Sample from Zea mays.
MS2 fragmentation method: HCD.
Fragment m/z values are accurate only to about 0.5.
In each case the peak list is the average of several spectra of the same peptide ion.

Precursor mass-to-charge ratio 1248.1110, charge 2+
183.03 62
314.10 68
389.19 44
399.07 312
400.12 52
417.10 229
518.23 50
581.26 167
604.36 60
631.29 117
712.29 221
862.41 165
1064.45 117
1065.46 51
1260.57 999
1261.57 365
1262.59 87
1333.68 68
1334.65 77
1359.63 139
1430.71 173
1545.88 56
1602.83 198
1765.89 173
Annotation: 1260.57 is y11, 1261.57 is y11 M+1, 399.07 is b4-H2O, 417.10 is b4, 712.29 is b7-H2O, 1602.83 is y15, 1765.89 is y16, 1430.71 is y13, 862.41 is y7, 1359.63 is y12, 1064.45 is y9, 631.29 is b6, 604.36 is y5, 1545.88 is y14, 1065.46 is b10, 389.19 is a4
Proposed peptide: TDTVITVYGDAVPVSDEEKDSVR
Chance of being right: 99%
Molecular formula: C106H171N27O42 | Monoisotopic mass: 2494.2075 Da | Explained intensity: 84% | Order not shown by the fragments: T1-V4, I5-T6, P13-V14, S15-D16, K19-R23